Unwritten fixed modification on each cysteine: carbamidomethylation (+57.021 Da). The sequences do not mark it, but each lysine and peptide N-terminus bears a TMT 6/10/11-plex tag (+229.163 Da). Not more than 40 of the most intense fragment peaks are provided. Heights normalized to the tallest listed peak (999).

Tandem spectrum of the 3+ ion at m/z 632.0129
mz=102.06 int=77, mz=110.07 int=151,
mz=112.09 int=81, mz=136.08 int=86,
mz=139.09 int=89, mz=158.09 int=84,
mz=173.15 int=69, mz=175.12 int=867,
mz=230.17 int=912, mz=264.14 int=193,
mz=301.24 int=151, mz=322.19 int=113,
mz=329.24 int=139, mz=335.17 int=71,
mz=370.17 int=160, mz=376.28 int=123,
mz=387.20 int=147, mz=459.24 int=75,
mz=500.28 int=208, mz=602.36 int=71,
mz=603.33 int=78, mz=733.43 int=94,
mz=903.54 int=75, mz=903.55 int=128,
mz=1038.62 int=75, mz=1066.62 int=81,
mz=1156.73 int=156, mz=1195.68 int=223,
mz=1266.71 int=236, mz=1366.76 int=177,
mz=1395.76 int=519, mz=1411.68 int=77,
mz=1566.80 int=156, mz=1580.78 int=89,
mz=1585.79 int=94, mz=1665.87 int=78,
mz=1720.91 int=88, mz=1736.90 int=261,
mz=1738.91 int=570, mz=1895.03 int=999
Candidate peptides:
  VGCKYQAEIPDR [0.99]
Modifications: only the fixed ones
Calculated monoisotopic mass: 1893.0184 Da
Mass error: -0.8 ppm
Matched intensity: 39%
Bonds covered: 6 of 11
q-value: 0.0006
Protein match: Metastasis-associated protein MTA2 (MTA2, O94776)
Species: Homo sapiens
Neutral mass: 1893.017 Da
Matched peaks: 175.12 -> y1; 387.20 -> y3; 500.28 -> y4; 329.24 -> b1; 903.55 -> b4; 1066.62 -> b5; 158.09 -> y1-NH3; 370.17 -> y3-NH3; 301.24 -> a1; 1038.62 -> a5; 102.06 -> imm E; 112.09 -> imm R-NH3; 136.08 -> imm Y; 230.17 -> cleaved tag

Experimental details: Sample source (organism): Homo sapiens. Experimental condition: strain: iPSC line with NKX2-1 GFP and SFTPC tdTomato reporters; material: iPSC-derived alveolar epithelial type 2 cells; genotype: doxycycline-inducible KRAS G12D in AAVS1; extract: whole proteome; tmt mix: doxycycline vs vehicle. Proteolysis was carried out with trypsin. Instrument: Q Exactive HF-X. Multiply charged fragments may be listed at their singly charged m/z, since the data were charge-deconvoluted.